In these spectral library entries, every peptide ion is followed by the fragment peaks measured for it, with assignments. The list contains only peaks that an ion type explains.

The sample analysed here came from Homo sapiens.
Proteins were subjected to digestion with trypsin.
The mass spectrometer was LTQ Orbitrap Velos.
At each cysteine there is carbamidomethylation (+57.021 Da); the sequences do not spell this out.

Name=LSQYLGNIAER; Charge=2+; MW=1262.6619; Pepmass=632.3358
|mz|Rel. Int.|Annotation|
|-----|-----|-----|
|101.071|100|imm(Q)|
|102.055|6|imm(E)|
|136.076|24|imm(Y)|
|158.092|3|y1-NH3|
|172.072|8|internal GN|
|173.128|19|a2|
|175.119|58|y1|
|183.112|12|b2-H2O|
|198.087|7|internal SQ-H2O|
|200.139|20|internal NI-CO|
|201.086|5|internal AE|
|201.124|12|b2|
|216.098|39|internal SQ|
|228.134|6|internal NI|
|249.160|11|internal YL-CO|
|264.134|11|internal QY-CO|
|277.153|10|internal YL|
|285.156|21|internal LGN|
|287.134|7|y2-NH3|
|292.128|5|internal QY|
|304.161|4|y2|
|311.170|21|b3-H2O|
|329.181|7|b3|
|356.193|6|internal GNIA|
|358.170|10|y3-NH3|
|375.198|19|y3|
|379.159|13|internal SQY|
|405.211|3|internal QYL|
|488.284|10|y4|
|523.269|11|y9-H2O²⁺|
|585.301|5|y5-NH3|
|602.326|13|y5|
|642.318|9|y6-NH3|
|659.346|99|y6|
|755.404|5|y7-NH3|
|772.430|73|y7|
|935.494|60|y8|
Confidence in the match: confident, 99%

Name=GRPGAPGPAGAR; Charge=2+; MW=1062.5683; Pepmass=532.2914
|mz|Rel. Int.|Annotation|
|-----|-----|-----|
|112.087|14|imm(R-NH3)|
|127.087|6|internal PG-CO|
|155.081|31|internal PG|
|158.093|14|y1-NH3|
|175.119|43|y1|
|197.103|100|b2-NH3|
|214.129|57|b2|
|226.119|24|internal PGA|
|313.172|8|y7²⁺|
|345.688|5|b8²⁺|
|411.245|5|a5|
|425.731|18|y10²⁺|
|439.239|7|b5|
|471.265|6|y5|
|528.289|6|y6|
|593.315|22|b7|
|608.317|8|y7-NH3|
|625.341|64|y7|
|753.396|14|y9|
|850.452|89|y10|
Confidence in the match: confident, 99%